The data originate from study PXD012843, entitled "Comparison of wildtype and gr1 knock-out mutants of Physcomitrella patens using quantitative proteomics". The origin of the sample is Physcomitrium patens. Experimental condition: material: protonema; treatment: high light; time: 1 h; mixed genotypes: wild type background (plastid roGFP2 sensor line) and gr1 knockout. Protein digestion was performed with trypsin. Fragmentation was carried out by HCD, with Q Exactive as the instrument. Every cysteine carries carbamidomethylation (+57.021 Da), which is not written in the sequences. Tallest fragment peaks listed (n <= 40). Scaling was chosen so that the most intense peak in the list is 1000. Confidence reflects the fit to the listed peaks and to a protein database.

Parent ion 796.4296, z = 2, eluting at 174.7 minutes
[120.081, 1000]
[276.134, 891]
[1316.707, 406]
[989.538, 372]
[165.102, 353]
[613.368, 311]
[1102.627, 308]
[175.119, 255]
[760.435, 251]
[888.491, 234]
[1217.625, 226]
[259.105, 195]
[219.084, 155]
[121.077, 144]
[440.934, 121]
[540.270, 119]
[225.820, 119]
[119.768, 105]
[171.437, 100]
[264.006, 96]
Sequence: FQVDLTQFPIIDR - firm, 99%
Modified residues: none
Formula: C74H114N18O21
Precursor error: +2.5 ppm
Protein: Glutathione S-transferase zeta 1 (GSTZ1, A9TX47)
Residues: 189-201
Protein's organism: Physcomitrium patens
Observed mass: 1590.845 Da
Order taken from the database: F1-Q2, V3-D4, P9-D12
Labelled peaks:
[120.081, 1000] = F immonium
[276.134, 891] = b2
[1316.707, 406] = y11
[989.538, 372] = y8
[165.102, 353] = unknown
[613.368, 311] = y5
[1102.627, 308] = y9
[175.119, 255] = y1
[760.435, 251] = y6
[888.491, 234] = y7
[1217.625, 226] = unknown
[259.105, 195] = b2-NH3
[219.084, 155] = unknown
[121.077, 144] = unknown
[440.934, 121] = unknown
[540.270, 119] = unknown
[225.820, 119] = unknown
[119.768, 105] = unknown
[171.437, 100] = unknown
[264.006, 96] = unknown